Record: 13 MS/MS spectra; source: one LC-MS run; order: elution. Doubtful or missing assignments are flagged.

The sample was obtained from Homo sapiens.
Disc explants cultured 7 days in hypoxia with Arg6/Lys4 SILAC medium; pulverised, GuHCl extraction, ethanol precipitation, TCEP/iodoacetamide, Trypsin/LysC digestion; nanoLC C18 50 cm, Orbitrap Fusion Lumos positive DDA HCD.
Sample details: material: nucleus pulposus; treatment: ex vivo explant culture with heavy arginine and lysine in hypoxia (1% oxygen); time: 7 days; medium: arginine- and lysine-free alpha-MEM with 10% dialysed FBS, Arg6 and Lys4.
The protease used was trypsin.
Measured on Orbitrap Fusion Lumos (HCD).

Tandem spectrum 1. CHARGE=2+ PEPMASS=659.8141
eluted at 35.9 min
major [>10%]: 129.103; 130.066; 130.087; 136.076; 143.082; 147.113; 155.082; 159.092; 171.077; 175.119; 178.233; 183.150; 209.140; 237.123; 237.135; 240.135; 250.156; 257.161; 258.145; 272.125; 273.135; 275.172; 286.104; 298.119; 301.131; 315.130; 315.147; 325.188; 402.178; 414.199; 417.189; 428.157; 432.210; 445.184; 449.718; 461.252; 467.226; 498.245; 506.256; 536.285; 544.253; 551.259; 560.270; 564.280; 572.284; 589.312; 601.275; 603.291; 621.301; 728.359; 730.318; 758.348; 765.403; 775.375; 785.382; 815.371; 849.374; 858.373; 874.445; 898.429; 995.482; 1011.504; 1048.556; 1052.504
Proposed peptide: (carb)-TYHVGEQWQK
Estimated confidence: 0.90
Mods: carbamylation on the N-terminus | Protein: Fibronectin (FN1, P02751) | Observed mass: 1317.614 Da | Residues the ladder does not order: T1-Y2
Labelled peaks: y1-H2O = 129.103, y1-NH3 = 130.087, imm Y = 136.076, y1 = 147.113, imm W = 159.092, int HV-CO = 209.140, int HV = 237.135, y2-H2O = 257.161, y2-NH3 = 258.145, int YH-CO = 273.135, y2 = 275.172, int YH = 301.131, int GEQ = 315.130, int QW = 315.147, int VGEQ = 414.199, a3 = 417.189, b3 = 445.184, y3 = 461.252, y8^2 = 506.256, b4 = 544.253, y4-NH3 = 572.284, y4 = 589.312, b5 = 601.275, b6 = 730.318, y6-NH3 = 758.348, y6 = 775.375, b7 = 858.373, y7 = 874.445, y8 = 1011.504

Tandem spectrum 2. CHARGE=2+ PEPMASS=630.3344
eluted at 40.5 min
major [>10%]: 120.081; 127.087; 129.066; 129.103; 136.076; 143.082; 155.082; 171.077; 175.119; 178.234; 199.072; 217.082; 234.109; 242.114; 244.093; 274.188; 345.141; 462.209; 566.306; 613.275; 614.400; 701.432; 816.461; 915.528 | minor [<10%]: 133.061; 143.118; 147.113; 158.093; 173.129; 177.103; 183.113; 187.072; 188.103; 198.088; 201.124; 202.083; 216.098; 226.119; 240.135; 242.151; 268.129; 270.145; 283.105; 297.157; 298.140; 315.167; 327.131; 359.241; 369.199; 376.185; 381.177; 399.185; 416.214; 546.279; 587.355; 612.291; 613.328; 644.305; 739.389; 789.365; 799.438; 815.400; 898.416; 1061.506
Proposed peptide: TN(deam)QVN(deam)SGGVLLR
Estimated confidence: 0.75
Also possible: TNQ(deam)VN(deam)SGGVLLR, probability 0.25
The site of the modification is ambiguous.
Protein: Complement C1q subcomponent subunit C (C1QC, P02747) | Observed mass: 1258.654 Da
Labelled peaks, assuming the first: y1-NH3 = 158.093, y1 = 175.119, b2-H2O = 199.072, int SGG = 202.083, b2 = 217.082, b3-H2O = 327.131, b3 = 345.141, y6 = 614.400, y7 = 701.432, y8-NH3 = 799.438, y8 = 816.461, y9 = 915.528

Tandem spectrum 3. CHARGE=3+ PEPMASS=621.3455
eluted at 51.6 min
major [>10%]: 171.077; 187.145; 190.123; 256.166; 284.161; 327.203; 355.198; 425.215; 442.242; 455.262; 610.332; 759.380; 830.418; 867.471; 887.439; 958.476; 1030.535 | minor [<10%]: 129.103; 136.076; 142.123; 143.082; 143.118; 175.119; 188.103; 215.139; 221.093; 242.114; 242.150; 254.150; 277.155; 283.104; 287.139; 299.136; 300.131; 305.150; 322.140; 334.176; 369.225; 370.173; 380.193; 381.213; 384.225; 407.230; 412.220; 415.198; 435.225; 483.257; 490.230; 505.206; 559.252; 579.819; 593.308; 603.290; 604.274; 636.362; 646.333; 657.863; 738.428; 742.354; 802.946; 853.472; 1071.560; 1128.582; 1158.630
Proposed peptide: no confident match
Observed mass: 1861.015 Da

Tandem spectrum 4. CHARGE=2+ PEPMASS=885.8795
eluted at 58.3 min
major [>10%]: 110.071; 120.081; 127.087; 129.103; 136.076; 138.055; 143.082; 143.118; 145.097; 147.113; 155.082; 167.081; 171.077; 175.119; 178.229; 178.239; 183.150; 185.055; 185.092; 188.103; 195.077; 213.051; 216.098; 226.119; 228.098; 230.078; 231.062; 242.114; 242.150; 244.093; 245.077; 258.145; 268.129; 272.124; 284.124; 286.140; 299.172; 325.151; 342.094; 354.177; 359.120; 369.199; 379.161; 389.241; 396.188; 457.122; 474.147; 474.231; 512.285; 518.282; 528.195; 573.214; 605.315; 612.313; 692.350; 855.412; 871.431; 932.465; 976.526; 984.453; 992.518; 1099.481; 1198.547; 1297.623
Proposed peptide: DNEN(deam)VVN(deam)EYSSELEK
Estimated confidence: 0.98
Mods: deamidation on N4 and deamidation on N7 | Protein: Fibrinogen beta chain (FGB, P02675) | Observed mass: 1769.744 Da | Residues the ladder does not order: D1-N2, L13-E14
Labelled peaks: y1-H2O = 129.103, imm Y = 136.076, y1 = 147.113, b2-NH3 = 213.051, b2 = 230.078, y2-H2O = 258.145, b3-NH3 = 342.094, b3 = 359.120, y3 = 389.241, b4-NH3 = 457.122, b4 = 474.147, y4 = 518.282, b5 = 573.214, y5 = 605.315, y6 = 692.350, y7 = 855.412, y8 = 984.453, y9 = 1099.481, y10 = 1198.547, y11 = 1297.623

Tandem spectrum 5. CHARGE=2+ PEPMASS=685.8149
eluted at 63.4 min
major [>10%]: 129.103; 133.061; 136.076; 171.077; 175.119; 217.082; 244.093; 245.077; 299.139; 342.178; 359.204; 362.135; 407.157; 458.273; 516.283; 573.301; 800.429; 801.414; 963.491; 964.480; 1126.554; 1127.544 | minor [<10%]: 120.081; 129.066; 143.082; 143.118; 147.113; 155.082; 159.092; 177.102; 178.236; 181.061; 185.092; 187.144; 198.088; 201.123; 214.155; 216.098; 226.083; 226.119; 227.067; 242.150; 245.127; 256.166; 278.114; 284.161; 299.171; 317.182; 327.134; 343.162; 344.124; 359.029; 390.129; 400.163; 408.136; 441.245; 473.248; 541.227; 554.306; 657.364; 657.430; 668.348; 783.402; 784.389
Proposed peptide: DQYYN(deam)IDVPSR
Estimated confidence: 0.90
Mods: deamidation on N5 | Protein: Proteoglycan 4 (PRG4, Q92954) | Observed mass: 1369.615 Da | Residues the ladder does not order: D1-Q2, N5-I6, P9-S10
Labelled peaks: imm Y = 136.076, y1 = 175.119, int PS = 185.092, a2 = 216.098, b2-H2O = 226.083, b2-NH3 = 227.067, b2 = 244.093, y2-NH3 = 245.127, int VPS = 284.161, int YY-CO = 299.139, int YY = 327.134, y3-NH3 = 342.178, y3 = 359.204, b3-NH3 = 390.129, b3 = 407.157, y4-NH3 = 441.245, y4 = 458.273, y5 = 573.301, y7-H2O = 783.402, y7-NH3 = 784.389, y7 = 801.414, y8 = 964.480, y9 = 1127.544

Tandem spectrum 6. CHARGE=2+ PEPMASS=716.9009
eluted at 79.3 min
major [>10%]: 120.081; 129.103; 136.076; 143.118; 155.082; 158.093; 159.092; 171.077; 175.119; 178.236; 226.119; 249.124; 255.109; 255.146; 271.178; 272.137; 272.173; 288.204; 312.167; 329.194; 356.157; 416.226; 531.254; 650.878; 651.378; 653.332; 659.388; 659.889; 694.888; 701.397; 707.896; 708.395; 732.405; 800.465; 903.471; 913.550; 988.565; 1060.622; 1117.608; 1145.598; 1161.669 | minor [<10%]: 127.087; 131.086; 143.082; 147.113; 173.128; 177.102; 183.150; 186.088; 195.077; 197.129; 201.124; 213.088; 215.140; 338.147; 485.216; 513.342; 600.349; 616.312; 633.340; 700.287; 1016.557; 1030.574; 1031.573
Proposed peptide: DRTFLVGNLEIR
Estimated confidence: 0.99
Mods: none | Protein: Cartilage intermediate layer protein 1 (CILP, O75339) | Observed mass: 1431.787 Da | Cleavage: one end was not made by the enzyme | Residues the ladder does not order: G7-N8
Labelled peaks: imm F = 120.081, y1-NH3 = 158.093, y1 = 175.119, int TF = 249.124, b2-NH3 = 255.109, y2-NH3 = 271.178, b2 = 272.137, y2 = 288.204, b3-NH3 = 356.157, b5-NH3 = 616.312, b5 = 633.340, y11-NH3^2 = 650.878, y11-NH3^2 13C = 651.378, y11^2 = 659.388, y11^2 13C = 659.889, y6 = 701.397, precursor-H2O^2 = 707.896, precursor-NH3^2 = 708.395, b6 = 732.405, y7 = 800.465, b8 = 903.471, y8 = 913.550, a9 = 988.565, b9 = 1016.557, y9 = 1060.622, a10 = 1117.608, b10 = 1145.598, y10 = 1161.669

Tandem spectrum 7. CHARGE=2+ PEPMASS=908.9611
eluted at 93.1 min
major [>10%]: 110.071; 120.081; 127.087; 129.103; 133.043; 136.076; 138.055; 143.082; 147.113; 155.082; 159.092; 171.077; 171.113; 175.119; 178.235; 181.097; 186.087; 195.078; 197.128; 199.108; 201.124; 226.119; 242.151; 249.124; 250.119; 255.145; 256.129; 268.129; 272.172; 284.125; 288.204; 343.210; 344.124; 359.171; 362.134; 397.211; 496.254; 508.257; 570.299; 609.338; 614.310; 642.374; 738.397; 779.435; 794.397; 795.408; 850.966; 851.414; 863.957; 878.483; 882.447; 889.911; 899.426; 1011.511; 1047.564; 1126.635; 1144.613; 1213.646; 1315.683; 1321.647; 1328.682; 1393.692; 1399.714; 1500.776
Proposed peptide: GPELVADSNVVLDTTMR
Estimated confidence: 0.50
Observed mass: 1815.908 Da
Labelled peaks: a2 = 127.087, b2 = 155.082, y1 = 175.119, a3 = 256.129, b3 = 284.125, b4 = 397.211, y4 = 508.257, y12 = 1321.647, b14-NH3 = 1393.692

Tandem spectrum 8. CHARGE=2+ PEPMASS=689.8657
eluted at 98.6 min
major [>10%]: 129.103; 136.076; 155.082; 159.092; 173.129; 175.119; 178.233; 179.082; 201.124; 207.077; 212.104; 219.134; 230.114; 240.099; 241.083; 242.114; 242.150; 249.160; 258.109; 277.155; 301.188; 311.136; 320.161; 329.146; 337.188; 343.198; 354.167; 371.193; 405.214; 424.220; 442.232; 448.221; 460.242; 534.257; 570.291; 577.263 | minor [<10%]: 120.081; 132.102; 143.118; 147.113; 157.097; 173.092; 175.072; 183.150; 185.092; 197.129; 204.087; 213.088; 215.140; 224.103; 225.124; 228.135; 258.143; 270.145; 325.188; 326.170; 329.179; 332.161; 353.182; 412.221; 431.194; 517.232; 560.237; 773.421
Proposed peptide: ATGVFTTLQPGSSI
Estimated confidence: 0.90
Mods: none | Protein: Fibronectin (FN1, P02751) | Observed mass: 1377.717 Da | Cleavage: one end was not made by the enzyme | Residues the ladder does not order: A1-T2, F5-Q9, P10-S12
Labelled peaks: imm F = 120.081, y1 = 132.102, b2-H2O = 155.082, b2 = 173.092, y2-H2O = 201.124, b3-H2O = 212.104, y2 = 219.134, b3 = 230.114, a4 = 301.188, b4 = 329.179, y5-H2O = 442.232, y5 = 460.242, y6-H2O = 570.291, b8-H2O = 773.421

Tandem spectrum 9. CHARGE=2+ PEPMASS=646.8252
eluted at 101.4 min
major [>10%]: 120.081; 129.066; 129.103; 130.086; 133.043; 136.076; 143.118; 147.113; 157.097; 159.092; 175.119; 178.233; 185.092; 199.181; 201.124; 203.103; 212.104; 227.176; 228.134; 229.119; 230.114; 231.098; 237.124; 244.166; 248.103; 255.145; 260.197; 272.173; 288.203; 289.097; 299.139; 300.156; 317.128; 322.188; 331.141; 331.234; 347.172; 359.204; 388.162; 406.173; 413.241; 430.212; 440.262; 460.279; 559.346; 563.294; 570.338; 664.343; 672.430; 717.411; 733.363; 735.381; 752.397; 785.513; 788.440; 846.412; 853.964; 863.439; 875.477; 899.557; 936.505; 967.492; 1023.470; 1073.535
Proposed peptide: (carb)-LIC(cam)QATGFSPR
Estimated confidence: 0.90
Mods: carbamylation on the N-terminus and carbamidomethylation on C3 | Observed mass: 1291.636 Da | Residues the ladder does not order: G7-F8
Labelled peaks: imm F = 120.081, a1 = 129.103, imm C(cam) = 133.043, b1 = 157.097, y1 = 175.119, int ATG-H2O = 212.104, int ATG = 230.114, y2-NH3 = 255.145, y2 = 272.173, y3 = 359.204, b3 = 430.212, y5 = 563.294, y6 = 664.343, y7 = 735.381, y8-NH3 = 846.412, y8 = 863.439, y9 = 1023.470

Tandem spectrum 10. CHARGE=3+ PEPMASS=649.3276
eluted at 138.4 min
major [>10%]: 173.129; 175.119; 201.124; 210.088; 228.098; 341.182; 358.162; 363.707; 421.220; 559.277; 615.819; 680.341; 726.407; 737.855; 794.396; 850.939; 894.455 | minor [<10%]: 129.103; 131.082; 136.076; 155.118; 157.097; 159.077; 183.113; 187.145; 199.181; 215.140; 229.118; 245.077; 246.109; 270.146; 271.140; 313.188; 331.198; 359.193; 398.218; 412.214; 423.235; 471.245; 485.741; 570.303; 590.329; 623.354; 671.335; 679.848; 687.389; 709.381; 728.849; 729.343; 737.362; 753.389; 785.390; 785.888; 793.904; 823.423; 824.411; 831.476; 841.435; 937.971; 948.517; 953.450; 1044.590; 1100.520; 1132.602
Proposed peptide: ASSIIDELFQ(deam)DRFFTR
Estimated confidence: 0.99
Mods: deamidation on Q10 | Protein: Clusterin (CLU, P10909) | Observed mass: 1944.961 Da | Residues the ladder does not order: F14-T15
Labelled peaks: a2 = 131.082, b2 = 159.077, int SI-CO = 173.129, y1 = 175.119, int SI-H2O = 183.113, int SI = 201.124, b3-H2O = 228.098, int ID = 229.118, int DE = 245.077, b3 = 246.109, a4 = 331.198, b4-H2O = 341.182, int IDE = 358.162, b4 = 359.193, y5^2 = 363.707, y6-H2O^2 = 412.214, y6^2 = 421.220, y3 = 423.235, int IIDE = 471.245, y7^2 = 485.741, y8^2 = 559.277, y4 = 570.303, y9^2 = 615.819, y10-H2O^2 = 671.335, y10^2 = 680.341, y5-NH3 = 709.381, y5 = 726.407, y11-H2O^2 = 728.849, y11-NH3^2 = 729.343, y11^2 = 737.855, y12-H2O^2 = 785.390, y12-NH3^2 = 785.888, y12^2 = 794.396, y6-H2O = 823.423, y6-NH3 = 824.411, y6 = 841.435, y13^2 = 850.939, y14^2 = 894.455, y15^2 = 937.971, y7-NH3 = 953.450, y8-NH3 = 1100.520

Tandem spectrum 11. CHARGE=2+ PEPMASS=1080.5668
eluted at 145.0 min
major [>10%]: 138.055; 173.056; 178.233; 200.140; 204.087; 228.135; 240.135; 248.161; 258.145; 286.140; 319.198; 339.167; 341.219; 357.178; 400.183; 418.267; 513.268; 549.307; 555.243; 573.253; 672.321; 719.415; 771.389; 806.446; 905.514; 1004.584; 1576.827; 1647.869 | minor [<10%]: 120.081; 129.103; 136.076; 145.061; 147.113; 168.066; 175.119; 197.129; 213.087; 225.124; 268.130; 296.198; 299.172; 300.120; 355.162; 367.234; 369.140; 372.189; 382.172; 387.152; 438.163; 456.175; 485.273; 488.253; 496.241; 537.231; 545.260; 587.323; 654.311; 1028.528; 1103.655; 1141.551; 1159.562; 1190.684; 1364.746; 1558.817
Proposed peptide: (carb)-EINLAPDSSSVVVSGLMVATK
Estimated confidence: 0.90
Mods: carbamylation on the N-terminus | Protein: Fibronectin (FN1, P02751) | Observed mass: 2159.119 Da | Residues the ladder does not order: P6-D7, G15-L16
Labelled peaks: y1-H2O = 129.103, a1 = 145.061, y1 = 147.113, b1 = 173.056, int IN-CO = 200.140, int PD = 213.087, int IN = 228.135, y2 = 248.161, a2 = 258.145, b2-H2O = 268.130, b2 = 286.140, int NLA = 299.172, int PDS = 300.120, y3 = 319.198, int INL = 341.219, a3 = 372.189, b3-H2O = 382.172, int PDSS = 387.152, b3 = 400.183, y4 = 418.267, a4 = 485.273, b4-NH3 = 496.241, b4 = 513.268, y5 = 549.307, int PDSSSV = 573.253, y7 = 719.415, y8 = 806.446, y9 = 905.514, y10 = 1004.584, y11 = 1103.655, y12 = 1190.684, y14 = 1364.746, y16-H2O = 1558.817, y16 = 1576.827, y17 = 1647.869

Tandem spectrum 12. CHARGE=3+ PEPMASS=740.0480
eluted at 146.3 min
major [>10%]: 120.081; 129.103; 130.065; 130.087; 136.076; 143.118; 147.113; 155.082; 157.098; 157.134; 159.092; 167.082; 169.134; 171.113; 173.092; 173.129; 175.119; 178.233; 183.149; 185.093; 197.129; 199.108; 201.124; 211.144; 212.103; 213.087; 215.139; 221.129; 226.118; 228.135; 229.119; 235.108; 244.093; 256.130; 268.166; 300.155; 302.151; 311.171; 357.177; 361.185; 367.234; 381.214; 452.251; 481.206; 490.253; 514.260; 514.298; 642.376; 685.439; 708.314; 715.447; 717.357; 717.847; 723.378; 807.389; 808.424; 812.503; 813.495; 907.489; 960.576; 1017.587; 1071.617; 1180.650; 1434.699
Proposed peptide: (carb)-LAPITSDPTEATAVGAVEASFK
Estimated confidence: 0.40
Observed mass: 2217.122 Da
Labelled peaks: imm F = 120.081, a1 = 129.103, y1-NH3 = 130.087, y1 = 147.113, b1 = 157.098, b2 = 228.135, int AVE = 300.155, int GAVE = 357.177, y3 = 381.214, y4 = 452.251, y8 = 808.424, y9 = 907.489

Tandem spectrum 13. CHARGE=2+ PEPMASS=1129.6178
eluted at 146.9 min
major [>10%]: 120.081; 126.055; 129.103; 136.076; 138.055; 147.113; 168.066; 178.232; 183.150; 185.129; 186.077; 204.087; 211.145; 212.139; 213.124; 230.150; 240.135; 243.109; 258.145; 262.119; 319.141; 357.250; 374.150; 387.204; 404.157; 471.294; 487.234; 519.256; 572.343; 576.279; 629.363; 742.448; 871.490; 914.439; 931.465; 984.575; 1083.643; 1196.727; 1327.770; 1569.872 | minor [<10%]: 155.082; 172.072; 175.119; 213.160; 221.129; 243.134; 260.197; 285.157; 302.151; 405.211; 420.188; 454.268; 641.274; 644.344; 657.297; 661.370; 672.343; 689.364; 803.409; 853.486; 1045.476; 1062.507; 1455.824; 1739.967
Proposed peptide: (cam)-VTFNGLNQMIVIELGTNPLK
Estimated confidence: 0.65
Observed mass: 2257.221 Da
Labelled peaks: imm F = 120.081, a1 = 129.103, y1 = 147.113, int NG = 172.072, int PL-CO = 183.150, int PL = 211.145, int IV = 213.160, a2 = 230.150, b2-H2O = 240.135, int NQ = 243.109, int IE = 243.134, b2 = 258.145, y2 = 260.197, int FN = 262.119, int NGL = 285.157, int FNG = 319.141, y3 = 357.250, int NQM = 374.150, b3-H2O = 387.204, b3 = 405.211, int TFNG = 420.188, y4-NH3 = 454.268, y4 = 471.294, int LNQM = 487.234, b4 = 519.256, y5 = 572.343, b5 = 576.279, y6 = 629.363, a6 = 661.370, b6-NH3 = 672.343, b6 = 689.364, y7 = 742.448, b7 = 803.409, y8-H2O = 853.486, y8 = 871.490, b8-NH3 = 914.439, b8 = 931.465, y9 = 984.575, b9-NH3 = 1045.476, b9 = 1062.507, y10 = 1083.643, y11 = 1196.727, y12 = 1327.770, y13 = 1455.824, y14 = 1569.872, y16 = 1739.967